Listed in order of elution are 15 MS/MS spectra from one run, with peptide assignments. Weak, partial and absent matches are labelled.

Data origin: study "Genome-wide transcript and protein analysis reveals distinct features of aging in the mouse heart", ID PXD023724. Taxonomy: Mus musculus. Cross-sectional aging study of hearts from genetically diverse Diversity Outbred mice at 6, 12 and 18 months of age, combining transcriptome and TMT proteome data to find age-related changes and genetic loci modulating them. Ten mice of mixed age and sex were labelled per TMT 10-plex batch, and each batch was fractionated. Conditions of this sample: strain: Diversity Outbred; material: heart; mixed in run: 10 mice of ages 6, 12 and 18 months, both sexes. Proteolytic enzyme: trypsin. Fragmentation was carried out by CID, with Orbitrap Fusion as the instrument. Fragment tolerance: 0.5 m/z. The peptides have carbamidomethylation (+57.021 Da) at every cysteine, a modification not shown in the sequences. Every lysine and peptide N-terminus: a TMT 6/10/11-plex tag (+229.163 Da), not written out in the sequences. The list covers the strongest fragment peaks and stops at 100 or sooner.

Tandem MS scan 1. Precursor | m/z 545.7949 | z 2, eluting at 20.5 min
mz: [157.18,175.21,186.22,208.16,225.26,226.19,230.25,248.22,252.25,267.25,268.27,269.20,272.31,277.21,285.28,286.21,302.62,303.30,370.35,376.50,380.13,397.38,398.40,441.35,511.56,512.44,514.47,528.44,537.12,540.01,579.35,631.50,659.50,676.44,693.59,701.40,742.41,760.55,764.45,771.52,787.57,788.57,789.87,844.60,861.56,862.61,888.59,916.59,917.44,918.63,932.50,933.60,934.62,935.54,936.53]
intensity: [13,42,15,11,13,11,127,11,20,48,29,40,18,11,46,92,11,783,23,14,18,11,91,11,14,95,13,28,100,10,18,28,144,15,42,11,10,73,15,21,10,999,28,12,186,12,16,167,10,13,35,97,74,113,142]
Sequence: PANFEQR [high]
Marked peaks:
175.21 → y1
303.30 → y2
693.59 → y5
398.40 → b2
512.44 → b3
659.50 → b4
788.57 → b5
916.59 → b6
285.28 → y2-H2O
286.21 → y2-NH3
771.52 → b5-NH3
370.35 → a2
631.50 → a4
760.55 → a5
537.12 → parent-H2O 2+
917.44 → b6 isotope

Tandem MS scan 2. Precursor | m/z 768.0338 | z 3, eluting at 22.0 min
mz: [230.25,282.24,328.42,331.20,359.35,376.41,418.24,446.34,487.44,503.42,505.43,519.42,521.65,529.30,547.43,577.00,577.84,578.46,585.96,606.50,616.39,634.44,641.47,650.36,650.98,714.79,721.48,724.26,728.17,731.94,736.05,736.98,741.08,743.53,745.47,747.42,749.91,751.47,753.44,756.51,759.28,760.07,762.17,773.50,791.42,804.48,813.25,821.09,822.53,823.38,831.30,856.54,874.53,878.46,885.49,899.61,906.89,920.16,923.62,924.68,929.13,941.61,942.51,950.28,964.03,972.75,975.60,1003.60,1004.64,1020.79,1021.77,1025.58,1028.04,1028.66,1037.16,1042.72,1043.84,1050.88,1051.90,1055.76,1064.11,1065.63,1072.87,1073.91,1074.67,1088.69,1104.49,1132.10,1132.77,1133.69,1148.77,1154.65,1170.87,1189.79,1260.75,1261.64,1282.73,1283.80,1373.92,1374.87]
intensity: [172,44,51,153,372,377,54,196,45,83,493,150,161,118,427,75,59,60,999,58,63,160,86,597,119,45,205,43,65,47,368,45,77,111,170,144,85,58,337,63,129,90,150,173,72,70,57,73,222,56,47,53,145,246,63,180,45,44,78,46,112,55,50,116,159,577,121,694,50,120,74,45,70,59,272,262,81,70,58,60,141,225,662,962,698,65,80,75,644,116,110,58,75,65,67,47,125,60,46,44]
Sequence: no peptide assigned

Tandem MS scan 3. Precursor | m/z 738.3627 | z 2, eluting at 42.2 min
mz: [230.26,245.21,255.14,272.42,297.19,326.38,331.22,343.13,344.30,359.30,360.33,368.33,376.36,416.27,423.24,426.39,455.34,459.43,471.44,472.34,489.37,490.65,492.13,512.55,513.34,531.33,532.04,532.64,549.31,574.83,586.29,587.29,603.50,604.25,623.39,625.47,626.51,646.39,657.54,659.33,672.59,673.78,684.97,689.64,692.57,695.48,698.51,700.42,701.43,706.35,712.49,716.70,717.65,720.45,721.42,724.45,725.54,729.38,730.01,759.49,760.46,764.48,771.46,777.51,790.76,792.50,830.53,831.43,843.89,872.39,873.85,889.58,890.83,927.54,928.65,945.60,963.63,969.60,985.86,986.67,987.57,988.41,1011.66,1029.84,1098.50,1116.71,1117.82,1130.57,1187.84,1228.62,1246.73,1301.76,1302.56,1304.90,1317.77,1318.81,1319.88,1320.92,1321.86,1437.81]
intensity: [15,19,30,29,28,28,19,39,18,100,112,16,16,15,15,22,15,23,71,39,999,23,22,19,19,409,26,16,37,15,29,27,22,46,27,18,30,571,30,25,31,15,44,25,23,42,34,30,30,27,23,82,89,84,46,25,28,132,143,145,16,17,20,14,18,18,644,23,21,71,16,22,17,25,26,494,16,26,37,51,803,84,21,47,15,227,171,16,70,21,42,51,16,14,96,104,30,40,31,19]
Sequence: EGN[+0.9840]DILDEANR [high]
Marked peaks:
360.33 → y3
489.37 → y4
717.65 → y6
830.53 → y7
945.60 → y8
359.30 → b1
531.33 → b3
646.39 → b4
759.49 → b5
987.57 → b7
1116.71 → b8
1187.84 → b9
1301.76 → b10
471.44 → y4-H2O
586.29 → y5-H2O
700.42 → y6-NH3
927.54 → y8-H2O
928.65 → y8-NH3
969.60 → b7-H2O
729.38 → parent-H2O 2+
760.46 → b5 isotope
831.43 → y7 isotope
988.41 → b7 isotope
1117.82 → b8 isotope
1302.56 → b10 isotope

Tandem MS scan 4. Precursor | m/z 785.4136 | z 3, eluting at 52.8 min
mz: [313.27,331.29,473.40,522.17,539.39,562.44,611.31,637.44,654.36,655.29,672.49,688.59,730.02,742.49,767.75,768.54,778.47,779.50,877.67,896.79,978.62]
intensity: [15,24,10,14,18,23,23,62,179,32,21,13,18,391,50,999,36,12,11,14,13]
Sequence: RAAETHFGFETVSEGEK selected as M+1 [medium]
Marked peaks:
562.44 → y3
778.47 → y5
654.36 → b16-H2O 3+
779.50 → y5 isotope

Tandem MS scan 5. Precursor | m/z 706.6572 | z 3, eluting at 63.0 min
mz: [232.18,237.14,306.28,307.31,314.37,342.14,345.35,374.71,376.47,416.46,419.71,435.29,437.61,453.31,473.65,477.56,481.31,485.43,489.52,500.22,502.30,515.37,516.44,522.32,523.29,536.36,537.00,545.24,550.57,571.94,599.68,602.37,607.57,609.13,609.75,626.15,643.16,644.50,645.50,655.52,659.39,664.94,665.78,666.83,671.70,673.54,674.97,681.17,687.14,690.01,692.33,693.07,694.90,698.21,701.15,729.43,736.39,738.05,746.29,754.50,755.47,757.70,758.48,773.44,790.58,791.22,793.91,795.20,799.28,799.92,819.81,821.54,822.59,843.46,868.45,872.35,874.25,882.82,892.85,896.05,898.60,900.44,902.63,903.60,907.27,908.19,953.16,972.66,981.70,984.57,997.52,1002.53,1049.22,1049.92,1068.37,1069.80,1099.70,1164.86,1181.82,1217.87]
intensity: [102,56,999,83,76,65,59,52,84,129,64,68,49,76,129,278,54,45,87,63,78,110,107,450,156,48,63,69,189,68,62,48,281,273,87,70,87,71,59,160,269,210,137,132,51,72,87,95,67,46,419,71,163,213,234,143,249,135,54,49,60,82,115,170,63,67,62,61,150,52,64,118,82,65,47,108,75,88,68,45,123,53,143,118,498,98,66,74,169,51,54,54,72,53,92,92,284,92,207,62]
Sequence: EREEEPVFDVDSEMR with a sodium ion in place of a proton (+21.982 Da); the site is not settled [fairly high]
Marked peaks:
306.28 → y2
435.29 → y3
522.32 → y4
659.39 → y5
758.48 → y6
609.13 → y10 2+
673.54 → y11 2+
738.05 → y12 2+
515.37 → b2
644.50 → b3
773.44 → b4
902.63 → b5
681.17 → b9 2+
799.28 → b11 2+
907.27 → b13 2+
972.66 → b14 2+
1002.53 → y8-H2O
755.47 → b4-H2O
523.29 → y4 isotope

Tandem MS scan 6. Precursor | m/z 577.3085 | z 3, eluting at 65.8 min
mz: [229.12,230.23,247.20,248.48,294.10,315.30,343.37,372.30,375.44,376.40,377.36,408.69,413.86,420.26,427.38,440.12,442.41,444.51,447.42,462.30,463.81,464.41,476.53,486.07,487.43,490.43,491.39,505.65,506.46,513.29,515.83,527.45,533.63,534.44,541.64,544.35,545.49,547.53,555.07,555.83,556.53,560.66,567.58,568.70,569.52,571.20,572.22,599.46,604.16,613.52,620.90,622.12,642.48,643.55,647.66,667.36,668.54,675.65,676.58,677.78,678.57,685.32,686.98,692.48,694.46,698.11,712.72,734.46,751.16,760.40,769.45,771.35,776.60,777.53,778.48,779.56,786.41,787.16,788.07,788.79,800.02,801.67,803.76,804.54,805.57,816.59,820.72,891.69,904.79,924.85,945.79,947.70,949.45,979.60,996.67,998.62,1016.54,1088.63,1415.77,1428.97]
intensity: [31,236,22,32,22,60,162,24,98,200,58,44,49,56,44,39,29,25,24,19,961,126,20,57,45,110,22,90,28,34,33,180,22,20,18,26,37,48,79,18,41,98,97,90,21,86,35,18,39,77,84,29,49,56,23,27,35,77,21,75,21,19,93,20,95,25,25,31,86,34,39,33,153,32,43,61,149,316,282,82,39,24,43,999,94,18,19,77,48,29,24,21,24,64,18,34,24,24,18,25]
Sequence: LFGQESGPSAEK + a sodium ion in place of a proton (+21.982 Da) (site open) [fairly high]
Marked peaks:
376.40 → y1
527.45 → y2
463.81 → y7 2+
620.90 → y10 2+
694.46 → y11 2+
343.37 → b1
490.43 → b2
547.53 → b3
675.65 → b4
804.54 → b5
891.69 → b6
776.60 → a5
377.36 → y1 isotope
491.39 → b2 isotope
676.58 → b4 isotope
805.57 → b5 isotope

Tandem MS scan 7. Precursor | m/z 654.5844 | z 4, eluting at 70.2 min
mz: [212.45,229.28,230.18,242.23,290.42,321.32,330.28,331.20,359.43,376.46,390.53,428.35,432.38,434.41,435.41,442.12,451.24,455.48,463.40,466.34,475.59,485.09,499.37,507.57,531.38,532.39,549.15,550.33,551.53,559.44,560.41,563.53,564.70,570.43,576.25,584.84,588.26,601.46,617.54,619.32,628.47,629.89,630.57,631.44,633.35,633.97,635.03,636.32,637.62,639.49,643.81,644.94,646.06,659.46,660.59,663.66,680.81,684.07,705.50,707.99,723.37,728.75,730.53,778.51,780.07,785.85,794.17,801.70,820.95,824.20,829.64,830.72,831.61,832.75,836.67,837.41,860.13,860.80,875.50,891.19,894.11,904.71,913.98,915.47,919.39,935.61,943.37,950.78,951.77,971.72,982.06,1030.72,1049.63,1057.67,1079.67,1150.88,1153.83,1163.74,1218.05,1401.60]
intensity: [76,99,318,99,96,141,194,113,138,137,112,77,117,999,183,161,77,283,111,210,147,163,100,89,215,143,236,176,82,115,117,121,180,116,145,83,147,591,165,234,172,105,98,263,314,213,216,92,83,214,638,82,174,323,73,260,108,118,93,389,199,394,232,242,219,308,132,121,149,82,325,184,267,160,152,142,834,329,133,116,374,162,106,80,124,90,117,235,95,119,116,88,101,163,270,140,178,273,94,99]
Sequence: EATQAVLDKPETLSSDASTR + a calcium ion in place of two protons (+37.947 Da) (site open) [fairly high]
Marked peaks:
434.41 → y4
636.32 → y6
723.37 → y7
836.67 → y8
601.46 → y11 2+
780.07 → y12 2+
894.11 → y14 2+
359.43 → b1
659.46 → b4
730.53 → b5
829.64 → b6
1057.67 → b8
707.99 → b9 2+
531.38 → b3 or y5-H2O
435.41 → y4 isotope
660.59 → b4 isotope
830.72 → b6 isotope

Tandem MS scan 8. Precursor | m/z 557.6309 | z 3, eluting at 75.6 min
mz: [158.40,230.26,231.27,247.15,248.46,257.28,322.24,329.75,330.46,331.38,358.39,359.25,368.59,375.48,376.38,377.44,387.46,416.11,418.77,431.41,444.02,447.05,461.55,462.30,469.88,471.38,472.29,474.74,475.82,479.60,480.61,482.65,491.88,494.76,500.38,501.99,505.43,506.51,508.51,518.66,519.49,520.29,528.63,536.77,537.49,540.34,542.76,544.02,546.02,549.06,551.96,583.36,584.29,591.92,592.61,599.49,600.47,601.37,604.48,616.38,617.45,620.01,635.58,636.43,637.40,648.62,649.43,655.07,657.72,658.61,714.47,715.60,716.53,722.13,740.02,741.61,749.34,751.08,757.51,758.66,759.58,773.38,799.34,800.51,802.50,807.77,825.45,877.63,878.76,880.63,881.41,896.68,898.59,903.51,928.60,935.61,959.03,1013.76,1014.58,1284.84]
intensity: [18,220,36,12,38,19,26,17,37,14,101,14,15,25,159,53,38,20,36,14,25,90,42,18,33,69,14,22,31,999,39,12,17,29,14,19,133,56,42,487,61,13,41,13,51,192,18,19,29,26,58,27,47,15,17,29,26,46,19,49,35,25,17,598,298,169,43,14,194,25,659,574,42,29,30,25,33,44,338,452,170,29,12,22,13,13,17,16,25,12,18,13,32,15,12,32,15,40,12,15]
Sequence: unknown

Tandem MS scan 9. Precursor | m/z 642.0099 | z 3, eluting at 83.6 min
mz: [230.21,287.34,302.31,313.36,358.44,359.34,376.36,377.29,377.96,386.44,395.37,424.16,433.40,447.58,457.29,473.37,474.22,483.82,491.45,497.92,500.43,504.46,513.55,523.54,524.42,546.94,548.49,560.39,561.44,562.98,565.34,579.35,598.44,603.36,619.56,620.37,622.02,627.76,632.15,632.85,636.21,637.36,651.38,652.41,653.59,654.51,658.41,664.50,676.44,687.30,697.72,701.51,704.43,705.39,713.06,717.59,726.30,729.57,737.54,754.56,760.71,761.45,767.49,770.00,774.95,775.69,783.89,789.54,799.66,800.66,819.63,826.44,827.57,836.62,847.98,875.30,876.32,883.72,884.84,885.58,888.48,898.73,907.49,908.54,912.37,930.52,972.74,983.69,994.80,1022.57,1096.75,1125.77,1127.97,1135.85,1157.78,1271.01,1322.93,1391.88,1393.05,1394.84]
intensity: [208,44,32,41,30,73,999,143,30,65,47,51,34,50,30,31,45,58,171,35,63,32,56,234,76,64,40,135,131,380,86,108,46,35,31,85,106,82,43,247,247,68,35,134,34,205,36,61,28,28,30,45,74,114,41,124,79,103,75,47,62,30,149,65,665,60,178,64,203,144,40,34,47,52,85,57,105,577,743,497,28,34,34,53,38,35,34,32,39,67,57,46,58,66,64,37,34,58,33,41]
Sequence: GVNTGAVGSYIYDK with a sodium ion in place of a proton (+21.982 Da); the site is not settled [fairly high]
Marked peaks:
376.36 → y1
676.44 → y3
789.54 → y4
598.44 → y8 2+
713.06 → y11 2+
770.00 → y12 2+
819.63 → y13 2+
287.34 → b1
500.43 → b3
729.57 → b6
885.58 → b8
774.95 → b13 2+
636.21 → parent-H2O 3+
377.29 → y1 isotope

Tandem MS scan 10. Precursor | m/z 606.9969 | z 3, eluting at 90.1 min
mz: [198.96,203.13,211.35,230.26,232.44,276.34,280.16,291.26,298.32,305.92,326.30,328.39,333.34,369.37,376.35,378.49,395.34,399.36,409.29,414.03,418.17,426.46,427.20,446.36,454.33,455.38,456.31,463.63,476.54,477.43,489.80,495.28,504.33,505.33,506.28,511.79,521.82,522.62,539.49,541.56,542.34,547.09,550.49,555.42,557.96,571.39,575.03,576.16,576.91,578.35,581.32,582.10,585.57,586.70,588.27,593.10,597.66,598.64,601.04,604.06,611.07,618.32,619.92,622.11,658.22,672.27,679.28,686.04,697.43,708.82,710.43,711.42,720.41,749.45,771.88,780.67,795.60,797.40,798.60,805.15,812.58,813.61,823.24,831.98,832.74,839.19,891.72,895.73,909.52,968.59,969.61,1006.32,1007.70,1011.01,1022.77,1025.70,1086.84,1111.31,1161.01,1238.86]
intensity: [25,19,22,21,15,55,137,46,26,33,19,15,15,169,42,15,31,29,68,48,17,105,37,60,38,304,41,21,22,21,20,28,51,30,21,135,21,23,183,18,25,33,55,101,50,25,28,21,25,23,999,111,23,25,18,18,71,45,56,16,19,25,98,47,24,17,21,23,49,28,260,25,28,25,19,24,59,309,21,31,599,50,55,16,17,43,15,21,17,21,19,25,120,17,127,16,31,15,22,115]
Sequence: PVLASDPLSEPDPPR [high]
Marked peaks:
369.37 → y3
581.32 → y5
710.43 → y6
797.40 → y7
399.36 → y7 2+
1007.70 → y9
504.33 → y9 2+
426.46 → b2
539.49 → b3
812.58 → b6
455.38 → b7 2+
1022.77 → b8
511.79 → b8 2+
555.42 → b9 2+
1238.86 → b10
619.92 → b10 2+
711.42 → y6 isotope
798.60 → y7 isotope
813.61 → b6 isotope

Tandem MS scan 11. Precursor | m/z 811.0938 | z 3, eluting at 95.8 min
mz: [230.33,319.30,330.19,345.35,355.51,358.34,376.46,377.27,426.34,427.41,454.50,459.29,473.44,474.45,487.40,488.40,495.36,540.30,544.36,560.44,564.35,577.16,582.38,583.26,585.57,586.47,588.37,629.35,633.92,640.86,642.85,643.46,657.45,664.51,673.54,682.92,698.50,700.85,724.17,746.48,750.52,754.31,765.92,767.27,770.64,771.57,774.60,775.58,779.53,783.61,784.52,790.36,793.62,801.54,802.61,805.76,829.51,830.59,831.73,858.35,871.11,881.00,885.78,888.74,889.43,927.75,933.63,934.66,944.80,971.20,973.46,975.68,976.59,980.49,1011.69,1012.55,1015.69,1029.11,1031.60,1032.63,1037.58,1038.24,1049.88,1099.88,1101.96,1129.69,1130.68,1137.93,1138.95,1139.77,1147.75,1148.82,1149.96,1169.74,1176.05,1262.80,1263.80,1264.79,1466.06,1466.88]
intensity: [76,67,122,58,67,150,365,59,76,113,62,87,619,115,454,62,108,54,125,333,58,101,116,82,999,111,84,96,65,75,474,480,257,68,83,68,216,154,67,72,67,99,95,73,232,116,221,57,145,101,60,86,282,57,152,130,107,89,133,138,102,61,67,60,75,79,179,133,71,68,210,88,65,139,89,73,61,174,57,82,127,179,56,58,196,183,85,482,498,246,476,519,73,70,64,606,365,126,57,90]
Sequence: unknown

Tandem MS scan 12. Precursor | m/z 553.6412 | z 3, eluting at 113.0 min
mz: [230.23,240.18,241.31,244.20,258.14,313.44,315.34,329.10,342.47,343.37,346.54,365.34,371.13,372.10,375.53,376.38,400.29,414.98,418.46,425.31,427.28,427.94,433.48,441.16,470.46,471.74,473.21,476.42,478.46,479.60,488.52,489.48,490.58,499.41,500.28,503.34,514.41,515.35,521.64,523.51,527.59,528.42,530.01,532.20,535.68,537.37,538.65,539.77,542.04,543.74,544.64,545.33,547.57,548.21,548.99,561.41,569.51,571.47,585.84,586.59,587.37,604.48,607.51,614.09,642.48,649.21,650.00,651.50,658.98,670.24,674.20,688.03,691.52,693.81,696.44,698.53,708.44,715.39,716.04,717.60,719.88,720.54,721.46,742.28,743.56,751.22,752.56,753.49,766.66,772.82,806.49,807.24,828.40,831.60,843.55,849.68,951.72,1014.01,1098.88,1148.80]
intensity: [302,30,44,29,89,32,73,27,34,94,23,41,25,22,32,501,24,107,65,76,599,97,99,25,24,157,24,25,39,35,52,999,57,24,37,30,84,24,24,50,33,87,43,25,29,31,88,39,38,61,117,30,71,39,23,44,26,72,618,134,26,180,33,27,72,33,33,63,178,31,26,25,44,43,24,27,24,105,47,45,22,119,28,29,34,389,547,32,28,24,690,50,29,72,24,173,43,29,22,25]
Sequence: IGSGFDNIDIK + a sodium ion in place of a proton (+21.982 Da) (site open) [fairly high]
Marked peaks:
376.38 → y1
489.48 → y2
604.48 → y3
717.60 → y4
831.60 → y5
658.98 → y10 2+
343.37 → b1
400.29 → b2
691.52 → b5
414.98 → b6 2+
471.74 → b7 2+
528.42 → b8 2+
585.84 → b9 2+
315.34 → a1
490.58 → y2 isotope

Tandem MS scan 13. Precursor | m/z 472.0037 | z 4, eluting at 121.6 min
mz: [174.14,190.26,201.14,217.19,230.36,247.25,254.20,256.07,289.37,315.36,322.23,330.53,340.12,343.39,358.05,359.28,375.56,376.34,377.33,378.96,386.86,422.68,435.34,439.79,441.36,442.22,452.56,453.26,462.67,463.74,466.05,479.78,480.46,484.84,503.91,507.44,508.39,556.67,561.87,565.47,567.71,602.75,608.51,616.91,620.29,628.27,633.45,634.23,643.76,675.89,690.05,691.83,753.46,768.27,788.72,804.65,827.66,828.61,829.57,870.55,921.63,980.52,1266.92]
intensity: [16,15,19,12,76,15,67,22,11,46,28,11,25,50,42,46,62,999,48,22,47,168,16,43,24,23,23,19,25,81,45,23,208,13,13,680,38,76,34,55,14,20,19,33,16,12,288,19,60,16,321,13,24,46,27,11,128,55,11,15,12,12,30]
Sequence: IHYLLNEDIMK with a calcium ion in place of two protons (+37.947 Da); the site is not settled [fairly high]
Marked peaks:
376.34 → y1
507.44 → y2
254.20 → y2 2+
565.47 → y7 2+
343.39 → b1
480.46 → b2
322.23 → b3 2+
378.96 → b4 2+
633.45 → b8 2+
690.05 → b9 2+
359.28 → y1-NH3
315.36 → a1
377.33 → y1 isotope
508.39 → y2 isotope

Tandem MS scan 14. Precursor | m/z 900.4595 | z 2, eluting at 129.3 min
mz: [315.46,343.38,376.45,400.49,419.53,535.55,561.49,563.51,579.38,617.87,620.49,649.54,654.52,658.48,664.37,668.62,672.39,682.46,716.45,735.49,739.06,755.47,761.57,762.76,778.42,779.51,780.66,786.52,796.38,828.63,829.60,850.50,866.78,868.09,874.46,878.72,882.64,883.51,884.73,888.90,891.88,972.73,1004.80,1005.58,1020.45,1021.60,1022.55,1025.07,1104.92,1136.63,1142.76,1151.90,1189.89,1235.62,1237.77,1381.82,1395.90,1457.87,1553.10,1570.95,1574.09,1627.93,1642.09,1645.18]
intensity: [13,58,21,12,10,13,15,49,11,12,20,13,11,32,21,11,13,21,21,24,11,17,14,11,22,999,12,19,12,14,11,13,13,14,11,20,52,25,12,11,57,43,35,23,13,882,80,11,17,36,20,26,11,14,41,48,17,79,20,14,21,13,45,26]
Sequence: LGYTDPQFTELMR [high]
Marked peaks:
1021.60 → y8
1136.63 → y9
1237.77 → y10
1457.87 → y12
343.38 → b1
563.51 → b3
664.37 → b4
779.51 → b5
1004.80 → b7
1151.90 → b8
1381.82 → b10
778.42 → y6-H2O
780.66 → b5 isotope
1022.55 → y8 isotope

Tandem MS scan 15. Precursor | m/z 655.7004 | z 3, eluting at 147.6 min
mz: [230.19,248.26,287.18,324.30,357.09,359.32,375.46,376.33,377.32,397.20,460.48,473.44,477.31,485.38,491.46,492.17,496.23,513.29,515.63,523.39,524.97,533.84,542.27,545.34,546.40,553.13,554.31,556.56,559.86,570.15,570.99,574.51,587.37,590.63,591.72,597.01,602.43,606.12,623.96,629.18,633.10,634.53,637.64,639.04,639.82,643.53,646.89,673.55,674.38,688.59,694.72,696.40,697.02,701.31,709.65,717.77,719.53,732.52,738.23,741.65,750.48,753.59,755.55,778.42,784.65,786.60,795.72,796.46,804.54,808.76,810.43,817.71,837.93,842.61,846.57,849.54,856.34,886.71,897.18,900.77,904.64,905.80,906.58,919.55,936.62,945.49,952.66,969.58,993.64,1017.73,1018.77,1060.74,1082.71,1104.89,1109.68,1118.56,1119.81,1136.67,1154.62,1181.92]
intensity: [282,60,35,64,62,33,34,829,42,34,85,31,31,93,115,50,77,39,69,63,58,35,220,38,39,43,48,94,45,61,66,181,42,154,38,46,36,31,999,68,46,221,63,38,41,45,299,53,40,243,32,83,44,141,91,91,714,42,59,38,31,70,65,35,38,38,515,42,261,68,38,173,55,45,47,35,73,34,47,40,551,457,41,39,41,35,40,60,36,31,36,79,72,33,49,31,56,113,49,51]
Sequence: TENPLVLIDEVDK, carrying a sodium ion in place of a proton (+21.982 Da) at an undetermined site [fairly high]
Marked peaks:
376.33 → y1
491.46 → y2
590.63 → y3
719.53 → y4
969.58 → y6
485.38 → y6 2+
1082.71 → y7
542.27 → y7 2+
1181.92 → y8
696.40 → y10 2+
460.48 → b2
574.51 → b3
784.65 → b5
1109.68 → b8
623.96 → b9 2+
688.59 → b10 2+
795.72 → b12 2+
556.56 → b3-H2O
377.32 → y1 isotope